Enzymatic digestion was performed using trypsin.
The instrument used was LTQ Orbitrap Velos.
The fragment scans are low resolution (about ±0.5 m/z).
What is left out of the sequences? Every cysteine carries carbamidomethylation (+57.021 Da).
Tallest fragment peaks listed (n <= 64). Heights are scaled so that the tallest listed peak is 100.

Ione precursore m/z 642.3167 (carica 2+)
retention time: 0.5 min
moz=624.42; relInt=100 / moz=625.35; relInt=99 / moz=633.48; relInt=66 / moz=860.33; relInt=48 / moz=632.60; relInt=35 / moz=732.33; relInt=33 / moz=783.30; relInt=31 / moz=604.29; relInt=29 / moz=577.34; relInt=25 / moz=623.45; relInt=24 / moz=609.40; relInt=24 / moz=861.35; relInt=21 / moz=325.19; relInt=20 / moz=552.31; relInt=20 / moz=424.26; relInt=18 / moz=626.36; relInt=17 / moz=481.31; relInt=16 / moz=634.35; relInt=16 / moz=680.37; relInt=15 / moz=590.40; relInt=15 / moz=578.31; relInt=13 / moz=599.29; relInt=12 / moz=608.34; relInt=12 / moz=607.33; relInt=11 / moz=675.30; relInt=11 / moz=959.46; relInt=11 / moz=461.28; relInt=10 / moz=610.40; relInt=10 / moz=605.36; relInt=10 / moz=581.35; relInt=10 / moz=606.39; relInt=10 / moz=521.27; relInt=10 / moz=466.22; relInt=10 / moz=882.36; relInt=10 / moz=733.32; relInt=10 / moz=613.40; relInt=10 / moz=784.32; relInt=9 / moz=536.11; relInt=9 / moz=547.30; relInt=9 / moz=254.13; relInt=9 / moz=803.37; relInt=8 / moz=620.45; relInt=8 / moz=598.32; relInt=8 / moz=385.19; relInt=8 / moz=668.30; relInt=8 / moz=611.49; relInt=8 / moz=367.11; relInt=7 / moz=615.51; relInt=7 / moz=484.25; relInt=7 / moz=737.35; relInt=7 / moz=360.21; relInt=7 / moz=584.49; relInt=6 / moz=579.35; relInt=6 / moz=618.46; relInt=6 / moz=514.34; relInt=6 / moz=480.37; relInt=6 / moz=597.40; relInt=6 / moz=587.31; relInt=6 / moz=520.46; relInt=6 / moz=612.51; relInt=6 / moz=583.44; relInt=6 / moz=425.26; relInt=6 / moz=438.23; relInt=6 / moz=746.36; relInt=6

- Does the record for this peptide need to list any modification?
  Yes, this peptide has an acetaldehyde adduct on the N-terminus.

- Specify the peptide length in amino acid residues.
  14 residues.

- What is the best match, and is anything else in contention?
  [+26.0157]-VGAAVGAGAGNEER (90%)

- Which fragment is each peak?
  254.13 -> b3; 325.19 -> b4; 424.26 -> b5; 425.26 -> b5 iso1; 480.37 -> y10++; 481.31 -> b6; 547.30 -> y4; 552.31 -> b7; 581.35 -> a8; 587.31 -> y5-NH3; 604.29 -> y5; 605.36 -> y5 iso1; 609.40 -> b8; 610.40 -> b8 iso1; 633.48 -> p-H2O++; 675.30 -> y6; 680.37 -> b9; 732.33 -> y7; 733.32 -> y7 iso1; 737.35 -> b10; 803.37 -> y8; 860.33 -> y9; 861.35 -> y9 iso1; 959.46 -> y10

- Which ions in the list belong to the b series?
  b3, b4, b5, b6, b7, b8, b9 and b10.

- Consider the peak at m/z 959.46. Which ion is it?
  It is y10 at m/z 959.46: the last 10 residues (VGAGAGNEER), charge 1+.

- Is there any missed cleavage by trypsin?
  Count: 0.